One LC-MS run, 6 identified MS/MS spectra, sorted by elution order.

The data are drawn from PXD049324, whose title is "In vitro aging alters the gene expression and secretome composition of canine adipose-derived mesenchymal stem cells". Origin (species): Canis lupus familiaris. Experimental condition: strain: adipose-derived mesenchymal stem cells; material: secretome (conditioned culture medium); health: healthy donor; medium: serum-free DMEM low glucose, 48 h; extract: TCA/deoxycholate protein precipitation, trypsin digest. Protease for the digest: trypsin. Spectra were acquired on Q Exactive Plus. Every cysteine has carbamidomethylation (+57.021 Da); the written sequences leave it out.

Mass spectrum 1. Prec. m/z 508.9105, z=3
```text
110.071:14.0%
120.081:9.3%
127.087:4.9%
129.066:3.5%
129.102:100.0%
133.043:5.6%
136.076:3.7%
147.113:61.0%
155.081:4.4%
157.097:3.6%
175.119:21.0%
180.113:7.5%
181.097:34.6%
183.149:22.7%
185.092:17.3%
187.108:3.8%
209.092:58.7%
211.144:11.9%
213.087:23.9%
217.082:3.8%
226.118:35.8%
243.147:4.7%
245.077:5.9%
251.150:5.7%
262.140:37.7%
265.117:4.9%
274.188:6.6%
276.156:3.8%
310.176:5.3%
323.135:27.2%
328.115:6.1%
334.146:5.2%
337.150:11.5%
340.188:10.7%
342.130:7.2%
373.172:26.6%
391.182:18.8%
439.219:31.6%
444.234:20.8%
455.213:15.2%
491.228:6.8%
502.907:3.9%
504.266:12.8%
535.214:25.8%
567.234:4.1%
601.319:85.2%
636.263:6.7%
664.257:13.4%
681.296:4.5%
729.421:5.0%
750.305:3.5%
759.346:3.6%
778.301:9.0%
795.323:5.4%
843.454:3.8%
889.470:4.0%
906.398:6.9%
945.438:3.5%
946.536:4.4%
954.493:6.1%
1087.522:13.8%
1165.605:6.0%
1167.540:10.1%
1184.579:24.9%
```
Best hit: QPDPDENKPIEDK (prob. 0.99)
Theoretical neutral mass: 1523.7104 Da
Mass error: -0.5 ppm
Share of listed intensity explained: 72%
Protein: Calpastatin (CAST, A0A8C0N720)
Residues: 673-685
Measured neutral mass: 1523.710 Da
Peak labels: y1 at 147.113, y2 at 262.140, y3 at 391.182, y4 at 504.266, y5 at 601.319, y6 at 729.421, y7 at 843.454, y9 at 1087.522, y10 at 1184.579, b2 at 226.118, y1-H2O at 129.102, y3-H2O at 373.172, y8-H2O at 954.493, b2-NH3 at 209.092, b3-H2O at 323.135, b5-H2O at 535.214, b6-H2O at 664.257, b7-H2O at 778.301, b8-H2O at 906.398, b12-NH3(2+) at 681.296, precursor-H2O(3+) at 502.907, int PI-CO at 183.149, int PD-CO at 185.092, int PI at 211.144, int PD at 213.087, int DE-CO at 217.082, int NK at 243.147, int DE at 245.077, int DPD at 328.115, int PIE at 340.188, int PDE at 342.130, int PIED at 455.213

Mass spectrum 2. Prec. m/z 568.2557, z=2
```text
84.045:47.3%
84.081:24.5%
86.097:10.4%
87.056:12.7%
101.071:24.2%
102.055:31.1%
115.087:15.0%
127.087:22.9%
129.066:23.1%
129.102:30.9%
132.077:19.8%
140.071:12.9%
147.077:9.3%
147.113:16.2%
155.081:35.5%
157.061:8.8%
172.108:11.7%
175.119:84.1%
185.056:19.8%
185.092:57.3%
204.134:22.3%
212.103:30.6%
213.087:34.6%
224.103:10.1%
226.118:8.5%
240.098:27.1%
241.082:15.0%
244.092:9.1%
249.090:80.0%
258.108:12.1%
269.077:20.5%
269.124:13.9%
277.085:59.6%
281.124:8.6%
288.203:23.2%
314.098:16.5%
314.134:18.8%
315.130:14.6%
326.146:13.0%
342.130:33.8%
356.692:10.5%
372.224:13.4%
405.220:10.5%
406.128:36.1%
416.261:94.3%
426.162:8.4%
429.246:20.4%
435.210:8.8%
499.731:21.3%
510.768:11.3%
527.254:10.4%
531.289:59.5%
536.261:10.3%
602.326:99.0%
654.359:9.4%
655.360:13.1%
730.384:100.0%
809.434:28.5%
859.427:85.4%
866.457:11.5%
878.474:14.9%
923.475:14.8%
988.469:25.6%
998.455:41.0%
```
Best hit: M(ox)EEQADQIR (prob. 0.99)
Theoretical neutral mass: 1134.4975 Da
Mass error: -0.6 ppm
Share of listed intensity explained: 57%
Measured neutral mass: 1134.497 Da
Peak labels: y1 at 175.119, y2 at 288.203, y3 at 416.261, y4 at 531.289, y5 at 602.326, y6 at 730.384, y7 at 859.427, y8 at 988.469, b2 at 277.085, b3 at 406.128, y6-H2O(2+) at 356.692, b2-CH4SO at 213.087, b3-CH4SO at 342.130, a2 at 249.090, int EQ-H2O at 240.098, int DQ at 244.092, int EQ at 258.108, int QAD at 315.130, immonium E-H2O at 84.045, immonium L/I at 86.097, immonium Q at 101.071, immonium E at 102.055
Likely co-fragmented peptide: GGPGGPGPQGPAGK (2+, m/z 567.29): y1 at 147.113, y2 at 204.134, b3 at 212.103, b4 at 269.124, b5 at 326.146, y4 at 372.224, y5 at 429.246, y7 at 654.359

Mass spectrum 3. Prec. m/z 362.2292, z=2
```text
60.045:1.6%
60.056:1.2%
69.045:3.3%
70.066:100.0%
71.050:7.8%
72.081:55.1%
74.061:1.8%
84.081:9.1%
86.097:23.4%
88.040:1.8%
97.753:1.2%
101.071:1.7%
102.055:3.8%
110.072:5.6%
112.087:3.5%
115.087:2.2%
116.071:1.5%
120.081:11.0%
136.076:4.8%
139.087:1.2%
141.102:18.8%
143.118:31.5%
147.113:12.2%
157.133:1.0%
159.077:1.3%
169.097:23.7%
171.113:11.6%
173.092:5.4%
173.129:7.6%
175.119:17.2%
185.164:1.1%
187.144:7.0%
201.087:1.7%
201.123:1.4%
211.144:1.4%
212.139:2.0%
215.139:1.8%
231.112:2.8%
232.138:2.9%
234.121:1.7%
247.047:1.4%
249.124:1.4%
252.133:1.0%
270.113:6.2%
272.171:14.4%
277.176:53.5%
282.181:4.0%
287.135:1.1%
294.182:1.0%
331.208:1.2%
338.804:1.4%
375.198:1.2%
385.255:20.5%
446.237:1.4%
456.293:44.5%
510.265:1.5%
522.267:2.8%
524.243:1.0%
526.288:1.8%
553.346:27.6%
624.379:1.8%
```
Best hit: VAPALPR (prob. 0.99)
Theoretical neutral mass: 722.4439 Da
Mass error: -0.1 ppm
Share of listed intensity explained: 77%
Measured neutral mass: 722.444 Da
Peak labels: y1 at 175.119, y2 at 272.171, y3 at 385.255, y4 at 456.293, y5 at 553.346, y5(2+) at 277.176, y6 at 624.379, b2 at 171.113, a2 at 143.118, int AP-CO at 141.102, int AP at 169.097, int LP at 211.144, int PAL at 282.181, immonium P at 70.066, immonium V at 72.081, immonium L/I at 86.097, immonium R-NH3 at 112.087

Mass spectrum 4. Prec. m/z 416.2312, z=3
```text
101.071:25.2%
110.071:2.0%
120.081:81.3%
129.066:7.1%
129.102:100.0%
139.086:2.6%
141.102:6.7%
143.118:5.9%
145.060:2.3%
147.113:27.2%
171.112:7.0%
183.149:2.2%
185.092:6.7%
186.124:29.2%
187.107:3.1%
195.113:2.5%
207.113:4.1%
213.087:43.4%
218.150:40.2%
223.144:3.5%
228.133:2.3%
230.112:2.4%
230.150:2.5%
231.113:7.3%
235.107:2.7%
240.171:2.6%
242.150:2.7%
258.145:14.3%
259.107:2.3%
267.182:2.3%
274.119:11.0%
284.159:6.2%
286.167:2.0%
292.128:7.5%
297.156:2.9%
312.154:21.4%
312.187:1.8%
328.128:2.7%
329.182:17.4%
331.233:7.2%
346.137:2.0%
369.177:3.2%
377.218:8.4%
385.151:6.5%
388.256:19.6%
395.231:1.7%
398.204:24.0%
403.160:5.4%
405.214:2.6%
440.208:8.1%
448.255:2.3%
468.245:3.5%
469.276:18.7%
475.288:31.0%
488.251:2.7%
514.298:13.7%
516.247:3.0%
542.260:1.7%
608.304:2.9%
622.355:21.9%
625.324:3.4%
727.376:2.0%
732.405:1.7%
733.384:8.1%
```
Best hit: GKPDVQFSGLAK (prob. 0.99)
Theoretical neutral mass: 1245.6717 Da
Mass error: +0.0 ppm
Share of listed intensity explained: 80%
Measured neutral mass: 1245.672 Da
Peak labels: y1 at 147.113, y2 at 218.150, y3 at 331.233, y4 at 388.256, y5 at 475.288, y6 at 622.355, b2 at 186.124, b4 at 398.204, b6 at 625.324, y1-H2O at 129.102, y7-H2O at 732.405, y7-NH3 at 733.384, b6-NH3 at 608.304, int GL-CO at 143.118, int SG at 145.060, int GL at 171.112, int PD-CO at 185.092, int FS-CO at 207.113, int PD at 213.087, int VQ at 228.133, int FS at 235.107, int GLA at 242.150, int SGL at 258.145, int FSG-H2O at 274.119, int FSG at 292.128, int PDV at 312.154, int SGLA at 329.182, int FSGL at 405.214, immonium Q at 101.071, immonium F at 120.081

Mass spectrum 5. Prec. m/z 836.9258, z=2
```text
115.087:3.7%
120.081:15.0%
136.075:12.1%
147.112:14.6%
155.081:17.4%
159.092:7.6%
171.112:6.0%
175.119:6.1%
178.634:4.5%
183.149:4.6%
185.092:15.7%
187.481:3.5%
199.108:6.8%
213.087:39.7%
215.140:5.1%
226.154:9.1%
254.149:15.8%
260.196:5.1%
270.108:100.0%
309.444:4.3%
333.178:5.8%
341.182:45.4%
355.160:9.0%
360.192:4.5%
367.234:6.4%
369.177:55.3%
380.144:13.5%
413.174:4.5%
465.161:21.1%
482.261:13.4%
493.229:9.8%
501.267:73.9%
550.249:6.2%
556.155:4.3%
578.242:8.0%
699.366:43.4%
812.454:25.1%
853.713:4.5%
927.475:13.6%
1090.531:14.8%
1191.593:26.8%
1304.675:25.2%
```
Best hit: DPGVITYDLPTPAGEK (prob. 0.99)
Theoretical neutral mass: 1671.8356 Da
Mass error: +0.9 ppm
Share of listed intensity explained: 84%
Measured neutral mass: 1671.837 Da
Peak labels: y1 at 147.112, y3 at 333.178, y5 at 501.267, y7 at 699.366, y8 at 812.454, y9 at 927.475, y10 at 1090.531, y11 at 1191.593, y12 at 1304.675, b2 at 213.087, b3 at 270.108, b4 at 369.177, b5 at 482.261, a2 at 185.092, a4 at 341.182, int PG at 155.081, int PT-CO at 171.112, int PT at 199.108, int IT at 215.140, int PGV at 254.149, int PAGE at 355.160, int PGVI at 367.234, int TYD at 380.144, int ITYD at 493.229, immonium Y at 136.075

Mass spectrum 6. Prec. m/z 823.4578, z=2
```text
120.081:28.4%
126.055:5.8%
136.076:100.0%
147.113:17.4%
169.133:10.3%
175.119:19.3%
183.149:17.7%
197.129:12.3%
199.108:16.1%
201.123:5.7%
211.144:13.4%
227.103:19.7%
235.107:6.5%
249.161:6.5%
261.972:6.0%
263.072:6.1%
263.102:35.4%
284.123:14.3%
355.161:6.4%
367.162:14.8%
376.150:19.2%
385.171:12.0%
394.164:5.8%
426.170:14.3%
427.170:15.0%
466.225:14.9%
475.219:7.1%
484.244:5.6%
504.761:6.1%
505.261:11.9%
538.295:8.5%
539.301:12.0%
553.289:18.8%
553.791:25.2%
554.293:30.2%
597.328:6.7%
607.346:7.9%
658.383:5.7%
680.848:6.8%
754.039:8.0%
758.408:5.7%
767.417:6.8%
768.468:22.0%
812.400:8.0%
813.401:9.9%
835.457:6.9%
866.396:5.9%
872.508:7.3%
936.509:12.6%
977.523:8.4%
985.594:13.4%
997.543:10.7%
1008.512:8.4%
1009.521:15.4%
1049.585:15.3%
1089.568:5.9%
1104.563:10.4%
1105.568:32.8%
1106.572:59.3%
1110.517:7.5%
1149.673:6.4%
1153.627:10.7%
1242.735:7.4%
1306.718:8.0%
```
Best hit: IPEGTVLTLDM(ox)LTVK (prob. 0.90)
Theoretical neutral mass: 1644.9008 Da
Mass error: +0.1 ppm
Share of listed intensity explained: 15%
Protein: N-acetylneuraminate-9-phosphate synthase (NANS, A0A8C0T1V3)
Residues: 301-315
Measured neutral mass: 1644.901 Da
Peak labels: y1 at 147.113, y5 at 607.346, y7 at 835.457, y8 at 936.509, y9 at 1049.585, y12 at 1306.718, b2 at 211.144, b6 at 597.328, y8-CH4SO at 872.508, y9-CH4SO at 985.594, y12-CH4SO at 1242.735, y14-NH3(2+) at 758.408, a2 at 183.149